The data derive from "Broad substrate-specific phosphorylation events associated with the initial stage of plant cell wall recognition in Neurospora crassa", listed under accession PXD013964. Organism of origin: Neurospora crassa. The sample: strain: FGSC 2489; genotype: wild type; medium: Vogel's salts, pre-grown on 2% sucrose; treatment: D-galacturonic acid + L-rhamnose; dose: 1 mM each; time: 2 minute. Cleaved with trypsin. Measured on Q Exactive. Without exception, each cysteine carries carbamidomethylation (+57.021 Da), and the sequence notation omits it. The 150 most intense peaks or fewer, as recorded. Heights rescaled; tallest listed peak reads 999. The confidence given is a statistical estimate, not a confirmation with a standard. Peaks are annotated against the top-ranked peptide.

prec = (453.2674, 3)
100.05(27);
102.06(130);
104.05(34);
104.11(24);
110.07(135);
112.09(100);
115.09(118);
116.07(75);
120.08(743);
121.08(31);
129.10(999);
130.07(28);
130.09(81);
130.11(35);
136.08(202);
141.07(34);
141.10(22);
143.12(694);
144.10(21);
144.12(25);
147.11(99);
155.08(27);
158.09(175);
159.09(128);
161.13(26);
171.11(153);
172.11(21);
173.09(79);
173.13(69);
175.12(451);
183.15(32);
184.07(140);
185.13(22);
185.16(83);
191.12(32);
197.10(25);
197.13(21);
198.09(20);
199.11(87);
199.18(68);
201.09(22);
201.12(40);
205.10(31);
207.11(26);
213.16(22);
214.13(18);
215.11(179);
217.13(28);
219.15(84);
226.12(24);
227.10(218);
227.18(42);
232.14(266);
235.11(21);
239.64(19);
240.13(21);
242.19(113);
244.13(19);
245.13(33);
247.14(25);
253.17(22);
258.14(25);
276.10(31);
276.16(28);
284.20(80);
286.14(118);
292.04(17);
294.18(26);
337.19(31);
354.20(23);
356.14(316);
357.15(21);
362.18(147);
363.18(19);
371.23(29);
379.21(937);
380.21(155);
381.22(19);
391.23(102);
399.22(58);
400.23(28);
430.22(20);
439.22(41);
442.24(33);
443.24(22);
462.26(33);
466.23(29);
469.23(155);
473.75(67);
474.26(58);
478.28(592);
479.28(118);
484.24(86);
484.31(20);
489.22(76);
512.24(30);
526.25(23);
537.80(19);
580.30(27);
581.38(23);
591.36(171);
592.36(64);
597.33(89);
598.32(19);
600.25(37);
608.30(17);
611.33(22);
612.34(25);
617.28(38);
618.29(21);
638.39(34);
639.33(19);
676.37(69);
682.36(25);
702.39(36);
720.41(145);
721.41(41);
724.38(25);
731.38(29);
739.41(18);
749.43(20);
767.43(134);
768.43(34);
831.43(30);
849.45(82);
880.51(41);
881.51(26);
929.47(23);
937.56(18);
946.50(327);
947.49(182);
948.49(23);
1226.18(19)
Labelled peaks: 175.12 [y1] | 232.14 [y2] | 379.21 [y3] | 478.28 [y4] | 239.64 [y4(2+)] | 591.36 [y5] | 720.41 [y6] | 849.45 [y7] | 946.50 [y8] | 473.75 [y8(2+)] | 537.80 [y9(2+)] | 171.11 [b2] | 284.20 [b3] | 638.39 [b6] | 767.43 [b7] | 880.51 [b8] | 158.09 [y1-17] | 214.13 [y2-18] | 215.11 [y2-17] | 362.18 [y3-17] | 831.43 [y7-18] | 929.47 [y8-17] | 749.43 [b7-18] | 143.12 [a2] | 185.16 [int LV-28] | 199.11 [int PE-28] | 199.18 [int LL-28] | 205.10 [int FG] | 213.16 [int LV] | 219.15 [int VF-28] | 227.10 [int PE] | 227.18 [int LL] | 242.19 [int LK] | 247.14 [int VF] | 356.14 [int PEE] | 469.23 [int PEEL] | 484.24 [int KPEE] | 102.06 [immonium E] | 112.09 [immonium R-17] | 120.08 [immonium F] | 121.08 [immonium F 13C] | 144.12 [a2 13C] | 363.18 [y3-17 13C] | 380.21 [y3 13C] | 381.22 [y3 13C2] | 474.26 [y8(2+) 13C] | 479.28 [y4 13C] | 592.36 [y5 13C] | 721.41 [y6 13C] | 768.43 [b7 13C] | 881.51 [b8 13C]
Assignment: GLLKPEELVFGR
Confidence: 99%
Runners-up: none in contention
Modified residues: none
Elemental formula: C63H104N16O17
Precursor mass error: +2.8 ppm
Matched intensity: 63%
Bonds covered: 10 of 11
Taxon: Neurospora crassa